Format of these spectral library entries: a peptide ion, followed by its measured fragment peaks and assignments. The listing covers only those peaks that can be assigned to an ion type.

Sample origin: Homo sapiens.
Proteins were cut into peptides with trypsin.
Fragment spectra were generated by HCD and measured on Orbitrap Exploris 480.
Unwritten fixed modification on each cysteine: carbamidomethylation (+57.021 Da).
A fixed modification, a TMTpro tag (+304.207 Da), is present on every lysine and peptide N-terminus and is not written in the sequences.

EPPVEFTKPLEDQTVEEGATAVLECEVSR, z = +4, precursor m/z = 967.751
768.948:1000 b8^2+
434.256:601 b1
892.418:328 y7
991.487:268 y8
779.334:238 y6
650.292:183 y5
1062.524:175 y9
856.473:147 b5
1163.571:145 y10
120.081:140 immonium F
531.309:114 b2
305.214:113 tag ion
727.431:111 b4
759.944:110 b8-H2O^2+
175.119:109 y1
1291.630:106 y12
262.150:103 y2
455.213:90 int PLED
938.539:85 b11^2+
996.052:82 b12^2+
340.186:74 int PLE
874.017:73 b10^2+
583.272:66 int PLEDQ
361.219:63 y3
1101.600:61 b14-H2O^2+
1060.081:59 b13^2+
1110.605:57 b14^2+
183.149:54 int PL-CO
406.261:50 a1
423.223:50 int PPVE
211.144:48 int PL
684.320:48 int PLEDQT
173.092:46 int AT
241.081:43 int EE-H2O
1234.609:41 y11
490.261:41 y4
290.080:40 int EC
1420.672:39 y13
1549.715:39 y14
201.123:37 int TV
229.118:34 int VE
259.092:34 int EE
173.128:34 int TV-CO
1003.541:33 b6
298.103:31 int EEG-H2O
316.113:29 int EEG
Reliability: almost certain, 99%

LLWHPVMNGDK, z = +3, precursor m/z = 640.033
110.071:1000 immonium H
531.383:753 b2
717.462:457 b3
418.299:446 b1
169.134:422 int PV-CO
451.320:325 y1
197.128:263 int PV
868.452:216 y5
689.467:192 a3
305.214:185 tag ion
737.412:171 y4
623.368:170 y3
427.764:154 b4^2+
159.092:145 immonium W
854.520:129 b4
826.525:112 a4
390.304:110 a1
1064.574:89 y7
566.347:65 y2
235.119:61 int HP
503.387:49 a2
967.522:48 y6
720.383:43 y4-NH3
851.428:36 y5-NH3
525.824:34 b6^2+
850.439:34 y5-H2O
296.151:30 int WH-CO
324.145:29 int WH
Reliability: almost certain, 99%